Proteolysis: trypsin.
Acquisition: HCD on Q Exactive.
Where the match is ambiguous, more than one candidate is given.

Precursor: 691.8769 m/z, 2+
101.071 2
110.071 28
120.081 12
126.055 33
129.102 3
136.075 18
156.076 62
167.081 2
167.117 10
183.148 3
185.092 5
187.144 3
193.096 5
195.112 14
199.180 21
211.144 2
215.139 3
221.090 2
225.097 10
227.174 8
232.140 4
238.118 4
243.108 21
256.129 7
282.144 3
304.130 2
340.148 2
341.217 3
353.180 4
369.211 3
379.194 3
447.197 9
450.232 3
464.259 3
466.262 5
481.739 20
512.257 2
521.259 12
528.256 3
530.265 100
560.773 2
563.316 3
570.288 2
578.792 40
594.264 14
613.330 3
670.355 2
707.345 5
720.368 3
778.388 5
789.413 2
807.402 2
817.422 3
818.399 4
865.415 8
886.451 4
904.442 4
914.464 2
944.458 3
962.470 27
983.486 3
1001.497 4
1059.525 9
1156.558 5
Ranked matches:
1) LIPPPSALFGFSH, confident, 99%
Modified residues: none
Formula: C68H99N15O16
Precursor mass error: -0.1 ppm
Cleavages seen: 10 of 12
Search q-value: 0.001
Precursor neutral mass: 1381.739 Da
Cleavage: one end was not made by the enzyme
Residues whose order the peaks leave open: G10-F11
Assignments: y1 at 156.08; y2 at 243.11; y4 at 447.20; y5 at 594.26; y6 at 707.35; y7 at 778.39; y8 at 865.42; y9 at 962.47; y9^2 at 481.74; y10 at 1059.53; y10^2 at 530.27; y11^2 at 578.79; b2 at 227.17; y2-18 at 225.10; y9-18 at 944.46; y10-18^2 at 521.26; a2 at 199.18; internal-PS-18 at 167.08; internal-PP-28 at 167.12; internal-IP-28 at 183.15; internal-PS at 185.09; internal-PP at 195.11; internal-IP at 211.14; internal-PSA-18 at 238.12; internal-PSA at 256.13; internal-PPS at 282.14; internal-PPSA at 353.18; internal-PSAL at 369.21; internal-PPPS at 379.19; internal-PPPSA at 450.23; internal-PPSAL at 466.26; internal-PPPSAL at 563.32; internal-PPSALF at 613.33; Imm-H at 110.07; Imm-F at 120.08